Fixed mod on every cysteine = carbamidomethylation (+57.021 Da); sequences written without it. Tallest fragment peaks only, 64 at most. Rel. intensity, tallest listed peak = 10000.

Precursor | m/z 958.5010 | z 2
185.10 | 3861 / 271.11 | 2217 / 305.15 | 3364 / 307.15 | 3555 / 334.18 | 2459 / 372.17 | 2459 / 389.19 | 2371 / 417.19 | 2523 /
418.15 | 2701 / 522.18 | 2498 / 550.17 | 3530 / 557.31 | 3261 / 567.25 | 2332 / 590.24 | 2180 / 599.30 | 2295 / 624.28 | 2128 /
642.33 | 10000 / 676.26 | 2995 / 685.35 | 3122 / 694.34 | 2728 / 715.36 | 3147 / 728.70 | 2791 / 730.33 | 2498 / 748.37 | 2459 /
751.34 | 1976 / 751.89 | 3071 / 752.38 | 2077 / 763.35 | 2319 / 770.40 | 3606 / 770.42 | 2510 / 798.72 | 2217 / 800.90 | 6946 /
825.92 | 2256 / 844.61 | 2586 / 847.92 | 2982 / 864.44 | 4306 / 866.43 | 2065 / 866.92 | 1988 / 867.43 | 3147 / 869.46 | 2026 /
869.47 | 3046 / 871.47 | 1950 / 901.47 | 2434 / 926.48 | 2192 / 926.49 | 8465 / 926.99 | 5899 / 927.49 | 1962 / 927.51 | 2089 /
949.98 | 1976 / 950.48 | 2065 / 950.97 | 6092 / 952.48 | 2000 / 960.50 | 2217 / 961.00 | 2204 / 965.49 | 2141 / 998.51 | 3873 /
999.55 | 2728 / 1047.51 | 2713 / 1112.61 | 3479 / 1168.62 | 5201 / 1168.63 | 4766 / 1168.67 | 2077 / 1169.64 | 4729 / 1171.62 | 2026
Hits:
1) LAMTAM[Oxidation]LGLEVQSHITGK (prob. 0.50)
2) LAMTAM[Oxidation]LGLEVQSHLTGK (prob. 0.50)
The sequence fits with Ile and with Leu.
Neutral mass: 1914.987 Da
Labelled peaks (best match):
305.15	y3
418.15	y4
642.33	y6
770.40	y7
869.47	y8
998.51	y9
1168.62	y11
715.36	y13^2
800.90	y15^2
866.43	y16^2
185.10	b2
417.19	b4
748.37	b7
1047.51	b10
752.38	y7-H2O
730.33	b7-H2O
389.19	a4
999.55	y9 isotope

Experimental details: The sample was taken from Euglena gracilis. Recorded for this sample: strain: NIES-48; material: cells; treatment: anaerobic (sealed, dark, no shaking, 2 days); medium: nitrogen-free modified Cramer-Myers medium pH 3.5; extract: K-epsilon-GG ubiquitin remnant peptide enrichment; method: timsTOF HT, 60 min gradient, DDA. The proteins were cleaved with trypsin. The fragment scans are low resolution (about ±0.5 m/z).